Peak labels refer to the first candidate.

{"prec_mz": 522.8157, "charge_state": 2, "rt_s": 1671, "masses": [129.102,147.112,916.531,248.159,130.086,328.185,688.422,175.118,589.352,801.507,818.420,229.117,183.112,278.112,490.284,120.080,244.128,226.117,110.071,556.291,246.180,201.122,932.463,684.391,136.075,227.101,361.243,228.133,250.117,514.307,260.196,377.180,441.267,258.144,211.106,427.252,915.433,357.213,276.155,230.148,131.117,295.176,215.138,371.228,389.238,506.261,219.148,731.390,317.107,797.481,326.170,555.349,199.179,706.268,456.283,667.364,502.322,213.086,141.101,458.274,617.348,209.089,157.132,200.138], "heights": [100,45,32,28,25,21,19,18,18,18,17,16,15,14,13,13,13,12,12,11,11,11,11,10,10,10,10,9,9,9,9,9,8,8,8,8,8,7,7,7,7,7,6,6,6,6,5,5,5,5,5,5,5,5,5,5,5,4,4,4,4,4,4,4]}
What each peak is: 147.11: y1 | 248.16: y2 | 361.24: y3 | 490.28: y4 | 589.35: y5 | 295.18: y5 2+ | 688.42: y6 | 801.51: y7 | 916.53: y8 | 244.13: b2 | 357.21: b3 | 456.28: b4 | 555.35: b5 | 684.39: b6 | 797.48: b7 | 129.10: y1-H2O | 130.09: y1-NH3 | 230.15: y2-H2O | 226.12: b2-H2O | 227.10: b2-NH3 | 667.36: b6-NH3 | 514.31: precursor-NH3 2+ | 328.19: internal-DIV | 427.25: internal-DIVV | 441.27: internal-IVVE
Best match: KDIVVEITK, confident
Mods: none; Bonds covered: 8 of 8; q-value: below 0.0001; Order not fixed by the main ion series: none

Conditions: Enzymatic digestion was performed using trypsin. Data were collected with HCD fragmentation on Orbitrap Exploris 480.